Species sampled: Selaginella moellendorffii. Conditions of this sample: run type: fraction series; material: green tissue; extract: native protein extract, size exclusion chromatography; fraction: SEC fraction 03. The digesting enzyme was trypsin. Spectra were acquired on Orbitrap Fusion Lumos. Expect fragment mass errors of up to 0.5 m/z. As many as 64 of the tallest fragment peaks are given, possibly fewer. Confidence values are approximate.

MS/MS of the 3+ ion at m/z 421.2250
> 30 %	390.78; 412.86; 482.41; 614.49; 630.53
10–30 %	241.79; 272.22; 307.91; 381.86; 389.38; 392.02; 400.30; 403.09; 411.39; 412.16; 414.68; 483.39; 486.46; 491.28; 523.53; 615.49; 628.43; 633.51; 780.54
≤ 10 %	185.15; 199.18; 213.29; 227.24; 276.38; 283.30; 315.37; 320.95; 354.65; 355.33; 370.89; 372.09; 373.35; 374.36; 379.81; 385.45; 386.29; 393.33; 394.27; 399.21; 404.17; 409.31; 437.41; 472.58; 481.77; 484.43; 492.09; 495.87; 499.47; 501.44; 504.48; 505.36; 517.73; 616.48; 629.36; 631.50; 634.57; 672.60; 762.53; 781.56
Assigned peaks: y2 +PR at 272.22 | y3 +L at 385.45 | y4 +P at 482.41 | y4++ at 241.79 | y5++ +M(+15.99) at 315.37 | y6++ +E at 379.81 | y7++ +D at 437.41 | b2 +KF at 276.38 | b3 +I at 389.38 | b4 +D at 504.48 | b5 +E at 633.51 | b6 +M(+15.99) at 780.54 | b6++ at 390.78 | b8++ +PL at 495.87 | b4-H2O at 486.46 | b6-H2O++ at 381.86 | y4 isotope at 483.39 | b5 isotope at 634.57 | b6 isotope at 781.56
Interpretation: KFIDEM(+15.99)PLPR (99%)
Modified residues: oxidation on M6 | Calculated monoisotopic mass: 1260.6536 Da | Share of listed intensity explained: 48% | Bonds covered: 7 of 9 | From protein: Uncharacterized protein (SELMODRAFT_131954, D8T4T5) | Residues: 103-112 | Species: Selaginella moellendorffii